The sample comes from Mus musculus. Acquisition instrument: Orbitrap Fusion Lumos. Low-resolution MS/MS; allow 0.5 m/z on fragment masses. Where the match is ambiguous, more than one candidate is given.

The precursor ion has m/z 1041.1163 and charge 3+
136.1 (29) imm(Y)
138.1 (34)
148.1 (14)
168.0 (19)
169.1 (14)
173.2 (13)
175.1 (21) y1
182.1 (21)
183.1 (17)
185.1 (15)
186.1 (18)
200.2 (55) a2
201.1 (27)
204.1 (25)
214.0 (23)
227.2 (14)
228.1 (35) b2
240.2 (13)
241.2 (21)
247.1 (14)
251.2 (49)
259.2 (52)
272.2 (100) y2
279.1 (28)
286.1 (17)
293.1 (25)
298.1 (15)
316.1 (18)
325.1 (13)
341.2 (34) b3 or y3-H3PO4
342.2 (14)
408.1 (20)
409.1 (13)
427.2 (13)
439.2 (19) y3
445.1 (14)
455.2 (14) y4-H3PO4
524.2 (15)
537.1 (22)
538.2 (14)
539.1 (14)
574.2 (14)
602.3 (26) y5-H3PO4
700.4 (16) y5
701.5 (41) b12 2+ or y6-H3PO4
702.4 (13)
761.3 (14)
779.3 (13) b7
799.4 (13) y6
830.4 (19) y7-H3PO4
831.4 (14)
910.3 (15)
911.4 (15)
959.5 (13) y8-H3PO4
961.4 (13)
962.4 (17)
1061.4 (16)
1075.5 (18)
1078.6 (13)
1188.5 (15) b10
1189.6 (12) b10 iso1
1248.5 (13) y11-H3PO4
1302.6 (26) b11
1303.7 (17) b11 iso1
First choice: NIIEATHMYDNVAEACSTTEEVFNS[Phospho]PR (confidence 0.99)
Monoisotopic mass: 3120.3206 Da; Matched intensity: 39%; Source protein: Rho GTPase-activating protein 35 (Arhgap35, Q91YM2); Residues: 946-972; Taxon: Mus musculus; Neutral mass: 3120.327 Da; Residues the ladder does not order: N1-I2, I3-H7, M8-D10, V12-E21, F23-N24